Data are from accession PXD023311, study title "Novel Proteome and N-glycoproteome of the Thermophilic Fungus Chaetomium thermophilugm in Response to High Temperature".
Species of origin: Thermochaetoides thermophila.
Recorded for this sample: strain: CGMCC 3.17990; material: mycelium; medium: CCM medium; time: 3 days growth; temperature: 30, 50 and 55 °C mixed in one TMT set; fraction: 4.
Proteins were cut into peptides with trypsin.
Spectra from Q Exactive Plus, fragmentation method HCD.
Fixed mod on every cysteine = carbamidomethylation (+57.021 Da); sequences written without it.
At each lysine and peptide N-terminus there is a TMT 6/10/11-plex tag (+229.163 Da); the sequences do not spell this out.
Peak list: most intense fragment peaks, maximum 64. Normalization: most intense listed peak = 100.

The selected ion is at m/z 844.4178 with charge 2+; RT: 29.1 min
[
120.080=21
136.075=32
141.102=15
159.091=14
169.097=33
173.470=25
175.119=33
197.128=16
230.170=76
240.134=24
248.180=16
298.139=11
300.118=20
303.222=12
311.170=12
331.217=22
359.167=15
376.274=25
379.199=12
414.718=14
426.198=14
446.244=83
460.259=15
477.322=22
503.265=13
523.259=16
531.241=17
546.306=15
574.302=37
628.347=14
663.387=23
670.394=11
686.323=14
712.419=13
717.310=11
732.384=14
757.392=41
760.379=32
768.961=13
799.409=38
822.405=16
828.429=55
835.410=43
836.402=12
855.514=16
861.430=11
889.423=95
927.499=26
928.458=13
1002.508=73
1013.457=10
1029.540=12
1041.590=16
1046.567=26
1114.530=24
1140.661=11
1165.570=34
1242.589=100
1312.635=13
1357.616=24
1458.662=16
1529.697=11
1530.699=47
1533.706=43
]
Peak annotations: 175.12 y1, 523.26 y4, 686.32 y5, 799.41 y6, 928.46 y7, 1114.53 y8, 1242.59 y10, 1357.62 y11, 331.22 b1, 446.24 b2, 503.27 b3, 574.30 b4, 760.38 b5, 889.42 b6, 1002.51 b7, 1165.57 b8, 1312.64 b9, 359.17 y3-NH3, 303.22 a1, 546.31 a4, 732.38 a5, 861.43 a6, 835.41 precursor-H2O++, 120.08 immonium F, 136.08 immonium Y, 159.09 immonium W, 230.17 whole tag
Top hit: TDGAWELYFNSR
Assignment confidence: 99%
Could also be: none in contention
Chemical formula: C74[13C]4H111N18[15N]O23 | Calculated monoisotopic mass: 1686.8205 Da | Precursor error: +0.3 ppm | Protein match: Nuclease-like protein (CTHT_0061690, G0SFD8) | Protein's organism: Chaetomium thermophilum | Precursor neutral mass: 1686.821 Da | Order not fixed by the main ion series: N10-S11